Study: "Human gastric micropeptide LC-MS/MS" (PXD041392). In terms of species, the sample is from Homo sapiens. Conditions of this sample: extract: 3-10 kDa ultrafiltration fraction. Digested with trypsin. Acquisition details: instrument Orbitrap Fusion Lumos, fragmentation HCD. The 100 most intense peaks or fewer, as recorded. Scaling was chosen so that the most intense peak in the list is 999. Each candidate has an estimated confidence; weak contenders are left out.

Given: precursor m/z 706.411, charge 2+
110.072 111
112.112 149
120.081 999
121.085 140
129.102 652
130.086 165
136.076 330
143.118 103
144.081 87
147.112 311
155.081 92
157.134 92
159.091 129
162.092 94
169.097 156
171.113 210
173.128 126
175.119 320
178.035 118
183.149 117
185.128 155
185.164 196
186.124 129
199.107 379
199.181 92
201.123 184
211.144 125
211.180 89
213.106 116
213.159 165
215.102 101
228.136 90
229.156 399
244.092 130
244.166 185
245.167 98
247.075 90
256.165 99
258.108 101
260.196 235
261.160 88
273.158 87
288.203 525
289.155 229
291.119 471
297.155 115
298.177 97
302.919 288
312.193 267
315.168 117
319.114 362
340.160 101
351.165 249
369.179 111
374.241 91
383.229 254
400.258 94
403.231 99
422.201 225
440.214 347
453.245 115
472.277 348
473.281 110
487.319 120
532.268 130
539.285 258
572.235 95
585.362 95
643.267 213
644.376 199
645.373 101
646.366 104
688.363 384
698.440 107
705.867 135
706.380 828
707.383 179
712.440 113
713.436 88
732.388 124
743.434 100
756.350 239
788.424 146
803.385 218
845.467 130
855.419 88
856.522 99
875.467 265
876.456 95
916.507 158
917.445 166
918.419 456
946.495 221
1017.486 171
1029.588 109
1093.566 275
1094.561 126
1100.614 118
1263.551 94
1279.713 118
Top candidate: (+26.02)-TALALAIAQELGSK
Confidence in the match: 40%
Lower-ranked matches: -
Measured neutral mass: 1410.807 Da
Marked peaks:
129.102 → y1-H2O
199.107 → b2
147.112 → y1
312.193 → b3
383.229 → b4
171.113 → a2
130.086 → y1-NH3
916.507 → y9
845.467 → y8
732.388 → y7
1100.614 → y11
1029.588 → y10
273.158 → y3-H2O